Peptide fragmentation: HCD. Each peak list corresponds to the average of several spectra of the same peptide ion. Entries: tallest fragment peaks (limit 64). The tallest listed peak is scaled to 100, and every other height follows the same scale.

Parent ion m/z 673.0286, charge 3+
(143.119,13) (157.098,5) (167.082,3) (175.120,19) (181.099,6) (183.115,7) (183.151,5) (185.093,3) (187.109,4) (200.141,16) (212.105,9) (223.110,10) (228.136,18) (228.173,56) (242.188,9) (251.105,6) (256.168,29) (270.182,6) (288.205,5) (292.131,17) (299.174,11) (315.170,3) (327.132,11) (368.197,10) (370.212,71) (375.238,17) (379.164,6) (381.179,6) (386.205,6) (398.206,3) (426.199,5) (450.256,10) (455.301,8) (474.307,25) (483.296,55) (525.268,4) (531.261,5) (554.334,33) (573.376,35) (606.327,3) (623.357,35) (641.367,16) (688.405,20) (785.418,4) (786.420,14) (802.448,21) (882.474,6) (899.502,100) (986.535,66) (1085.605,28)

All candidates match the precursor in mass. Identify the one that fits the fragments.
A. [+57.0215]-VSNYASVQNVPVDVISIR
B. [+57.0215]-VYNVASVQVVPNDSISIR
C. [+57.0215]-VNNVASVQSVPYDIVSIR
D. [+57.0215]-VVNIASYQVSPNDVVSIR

D fits best. Match counts for b and y ions: 4 for A, 4 for B, 6 for C and 17 for D.

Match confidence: high, 99%
Ions assigned:
157.098: b1
167.082: int. SP-18
175.120: y1
185.093: int. SP
187.109: int. VS
200.141: int. NI-28
212.105: int. PN
223.110: int. SY-28
228.136: int. NI
228.173: a2
251.105: int. SY
256.168: b2
288.205: y2
292.131: int. YQ
299.174: int. NIA
315.170: int. QVS
327.132: int. PND
370.212: b3
375.238: y3
379.164: int. SYQ
386.205: int. NIAS
398.206: int. VSPN
426.199: int. PNDV
450.256: y8(2+)
455.301: a4
474.307: y4
483.296: b4
525.268: int. PNDVV
554.334: b5
573.376: y5
623.357: b6-18
641.367: b6
688.405: y6
785.418: y7-17
786.420: b7-18
802.448: y7
882.474: y8-17
899.502: y8
986.535: y9
1085.605: y10